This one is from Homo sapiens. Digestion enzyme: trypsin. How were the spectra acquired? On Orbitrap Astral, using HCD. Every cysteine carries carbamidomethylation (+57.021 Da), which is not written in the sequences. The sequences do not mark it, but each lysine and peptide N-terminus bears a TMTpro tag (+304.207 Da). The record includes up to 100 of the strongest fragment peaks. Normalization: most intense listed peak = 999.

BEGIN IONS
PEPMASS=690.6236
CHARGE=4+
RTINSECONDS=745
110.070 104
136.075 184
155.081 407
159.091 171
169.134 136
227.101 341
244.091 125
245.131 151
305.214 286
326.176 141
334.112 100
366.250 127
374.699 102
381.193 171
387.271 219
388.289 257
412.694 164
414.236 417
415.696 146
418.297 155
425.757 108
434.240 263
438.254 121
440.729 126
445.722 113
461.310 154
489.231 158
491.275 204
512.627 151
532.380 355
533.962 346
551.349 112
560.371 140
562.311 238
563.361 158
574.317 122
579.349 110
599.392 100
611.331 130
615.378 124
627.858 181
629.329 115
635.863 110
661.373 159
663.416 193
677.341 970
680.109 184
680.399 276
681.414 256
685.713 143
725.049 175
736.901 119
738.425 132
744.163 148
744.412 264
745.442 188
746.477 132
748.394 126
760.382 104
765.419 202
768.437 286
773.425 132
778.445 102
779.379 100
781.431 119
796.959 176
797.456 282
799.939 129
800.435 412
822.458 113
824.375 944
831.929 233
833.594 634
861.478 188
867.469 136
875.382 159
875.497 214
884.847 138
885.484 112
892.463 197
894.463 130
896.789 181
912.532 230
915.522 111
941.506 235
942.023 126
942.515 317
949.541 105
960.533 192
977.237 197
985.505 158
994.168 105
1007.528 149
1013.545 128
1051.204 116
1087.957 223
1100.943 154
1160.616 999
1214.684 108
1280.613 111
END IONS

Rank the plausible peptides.
EGADM[Oxidation]LMVKPGMPYLDIVR - confident

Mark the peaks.
| m/z | ion |
|---|---|
| 136.075 | Y immonium |
| 244.091 | internal GAD |
| 305.214 | intact tag |
| 387.271 | y3 |
| 438.254 | y7++ |
| 489.231 | internal PYLD |
| 491.275 | b2 |
| 562.311 | b3 |
| 615.378 | y5 |
| 663.416 | internal MVK |
| 677.341 | b4 |
| 760.382 | b5-CH4SO |
| 778.445 | y6 |
| 796.959 | y11++ |
| 797.456 | y11++ 13C |
| 800.435 | b9++ |
| 824.375 | b5 |
| 875.497 | y7 |
| 1160.616 | y10 |

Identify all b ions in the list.
b2, b3, b4, b5 and b9.